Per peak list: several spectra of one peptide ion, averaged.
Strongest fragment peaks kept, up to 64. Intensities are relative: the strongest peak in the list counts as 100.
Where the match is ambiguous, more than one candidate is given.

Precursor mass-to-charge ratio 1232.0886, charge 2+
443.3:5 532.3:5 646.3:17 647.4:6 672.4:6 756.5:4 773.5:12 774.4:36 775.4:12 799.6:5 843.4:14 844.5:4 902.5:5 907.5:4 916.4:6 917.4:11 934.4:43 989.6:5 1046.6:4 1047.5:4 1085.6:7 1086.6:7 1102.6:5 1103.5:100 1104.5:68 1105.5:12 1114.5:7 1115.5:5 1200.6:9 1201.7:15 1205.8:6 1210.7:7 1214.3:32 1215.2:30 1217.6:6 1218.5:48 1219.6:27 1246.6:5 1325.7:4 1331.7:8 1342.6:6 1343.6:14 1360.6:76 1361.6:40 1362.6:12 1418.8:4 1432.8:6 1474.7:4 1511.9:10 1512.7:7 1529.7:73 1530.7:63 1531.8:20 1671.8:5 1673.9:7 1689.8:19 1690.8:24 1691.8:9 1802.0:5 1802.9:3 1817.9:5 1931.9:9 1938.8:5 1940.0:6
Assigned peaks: {"672.4": "y4", "773.5": "y5", "902.5": "y6", "989.6": "y7", "1046.6": "y8", "1103.5": "y9", "1218.5": "y10", "1331.7": "y11", "1432.8": "y12", "1529.7": "y13", "1689.8": "y14", "1817.9": "y15", "1931.9": "y16", "532.3": "b5", "646.3": "b6", "774.4": "b7", "934.4": "b8", "1360.6": "b12", "1474.7": "b14", "1690.8": "b16", "1938.8": "b18", "1085.6": "y9-18", "1200.6": "y10-18", "1671.8": "y14-18", "443.3": "b4-18", "916.4": "b8-18", "917.4": "b8-17", "1114.5": "b10-18", "1342.6": "b12-18", "1343.6": "b12-17", "1673.9": "b16-17", "1217.6": "a11", "647.4": "b6 13C", "775.4": "b7 13C", "1104.5": "y9 13C", "1219.6": "y10 13C", "1361.6": "b12 13C", "1530.7": "y13 13C", "1691.8": "b16 13C", "1940.0": "b18 13C"}
Leading candidate: (+144.10)-GTGTANQC(+57.02)PTIDGGSETFSFK(+144.10), 0.99
Matched intensity: 79% | Bonds covered: 14 of 20 | Residues whose order the peaks leave open: G1-A5, S19-K21

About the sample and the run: Sample species: Arabidopsis thaliana. Dissociation method: CID. Fragment masses are of low resolution, good to about 0.5 m/z.